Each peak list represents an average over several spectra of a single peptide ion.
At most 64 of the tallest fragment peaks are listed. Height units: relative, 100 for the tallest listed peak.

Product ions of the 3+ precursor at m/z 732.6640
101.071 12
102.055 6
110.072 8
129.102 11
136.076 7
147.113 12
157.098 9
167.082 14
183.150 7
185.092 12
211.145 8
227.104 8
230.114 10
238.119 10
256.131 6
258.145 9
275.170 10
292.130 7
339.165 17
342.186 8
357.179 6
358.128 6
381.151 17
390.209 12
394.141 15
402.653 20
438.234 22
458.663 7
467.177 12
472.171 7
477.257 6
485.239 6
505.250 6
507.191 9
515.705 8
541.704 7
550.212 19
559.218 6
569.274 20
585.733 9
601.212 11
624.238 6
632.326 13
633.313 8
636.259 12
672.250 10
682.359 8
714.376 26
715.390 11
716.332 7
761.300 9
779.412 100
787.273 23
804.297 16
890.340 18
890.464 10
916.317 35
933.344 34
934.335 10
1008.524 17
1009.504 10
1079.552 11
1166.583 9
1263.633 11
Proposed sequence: (carb)-HGHNEADEPSATQPLMYQK
Confidence: 0.99
PTMs: carbamylation on the N-terminus | Formula: C92H138N28O33S | Monoisotopic mass: 2194.9702 Da | Share of listed intensity explained: 84% | Cleavages seen: 11 of 18 | Protein: 2-oxoglutarate dehydrogenase E1 component (sucA, P0AFG3) | Protein positions: 458-476 | Organism: Escherichia coli
Labelled peaks: 101.07 Q immonium; 102.06 E immonium; 110.07 H immonium; 129.10 y1-H2O; 136.08 Y immonium; 147.11 y1; 157.10 internal PS-CO; 167.08 internal PS-H2O; 183.15 internal PL-CO; 185.09 internal PS; 211.15 internal PL; 227.10 internal EP; 230.11 internal TQ; 238.12 internal PSA-H2O; 256.13 internal PSA; 258.15 y2-NH3; 275.17 y2; 292.13 internal YQ; 342.19 internal PLM; 357.18 internal PSAT; 381.15 internal HNE; 390.21 y6 2+; 394.14 b7-NH3 2+; 402.65 b7 2+; 438.23 y3; 458.66 b8-NH3 2+; 467.18 b8 2+; 472.17 b4-NH3; 485.24 internal PSATQ; 505.25 internal PLMY; 507.19 b9-NH3 2+; 515.71 b9 2+; 550.21 b10-H2O 2+; 559.22 b10 2+; 569.27 y4; 585.73 b11-H2O 2+; 601.21 b5-NH3; 632.33 y11 2+; 633.31 internal PLMYQ; 636.26 b12-H2O 2+; 672.25 b6-NH3; 682.36 y5; 779.41 y6; 787.27 b7-NH3; 804.30 b7; 916.32 b8-NH3; 933.34 b8; 934.34 b8 iso1; 1008.52 y8; 1079.55 y9; 1166.58 y10; 1263.63 y11

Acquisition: The sample under study is from Escherichia coli. Fragmentation by HCD.